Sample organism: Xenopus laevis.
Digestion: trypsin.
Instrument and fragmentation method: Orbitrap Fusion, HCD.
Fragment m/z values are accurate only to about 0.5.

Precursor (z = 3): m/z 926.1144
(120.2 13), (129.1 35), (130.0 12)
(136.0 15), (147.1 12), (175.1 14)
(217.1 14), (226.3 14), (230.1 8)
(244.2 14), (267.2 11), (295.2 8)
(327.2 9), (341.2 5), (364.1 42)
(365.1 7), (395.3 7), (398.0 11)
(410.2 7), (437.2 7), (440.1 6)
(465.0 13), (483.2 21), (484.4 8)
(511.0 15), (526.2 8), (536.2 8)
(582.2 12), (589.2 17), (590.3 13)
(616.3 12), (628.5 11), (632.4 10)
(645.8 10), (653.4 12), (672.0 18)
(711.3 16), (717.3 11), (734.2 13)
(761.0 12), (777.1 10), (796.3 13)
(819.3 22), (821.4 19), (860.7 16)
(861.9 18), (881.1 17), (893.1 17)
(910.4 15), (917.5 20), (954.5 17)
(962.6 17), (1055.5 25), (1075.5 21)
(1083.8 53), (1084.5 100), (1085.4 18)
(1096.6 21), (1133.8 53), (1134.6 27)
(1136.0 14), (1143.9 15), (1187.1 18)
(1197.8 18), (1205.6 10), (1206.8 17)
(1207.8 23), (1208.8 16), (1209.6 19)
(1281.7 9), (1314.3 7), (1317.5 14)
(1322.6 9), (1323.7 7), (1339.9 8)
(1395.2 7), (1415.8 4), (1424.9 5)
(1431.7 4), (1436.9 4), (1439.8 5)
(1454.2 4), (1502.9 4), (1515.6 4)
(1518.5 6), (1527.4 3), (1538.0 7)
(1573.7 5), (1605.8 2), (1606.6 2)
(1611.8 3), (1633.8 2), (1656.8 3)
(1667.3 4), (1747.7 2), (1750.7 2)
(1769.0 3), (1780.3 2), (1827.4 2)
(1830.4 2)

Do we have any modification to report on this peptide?
No, none.

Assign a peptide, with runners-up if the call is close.
TDFFVGGESDAAEKLITQAFNHHNK, probability 99%

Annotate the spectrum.
m/z 147.1: y1
m/z 1096.6: y9
m/z 1209.6: y10
m/z 1322.6: y11
m/z 861.9: y15++
m/z 962.6: y17++
m/z 1083.8: y20++
m/z 1133.8: y21++
m/z 217.1: b2
m/z 364.1: b3
m/z 1055.5: b10
m/z 129.1: y1-H2O
m/z 244.2: y2-NH3
m/z 632.4: y5-NH3
m/z 1633.8: y14-NH3
m/z 120.2: imm. F
m/z 365.1: b3 isotope
m/z 1323.7: y11 isotope

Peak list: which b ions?
b2, b3 and b10.

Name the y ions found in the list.
y1, y9, y10, y11, y15, y17, y20 and y21.

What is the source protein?
Nuclear migration protein nudC (XELAEV_18015072mg, A0A974HVR8), residues 84 to 108; number of other genes with the same peptide: 1.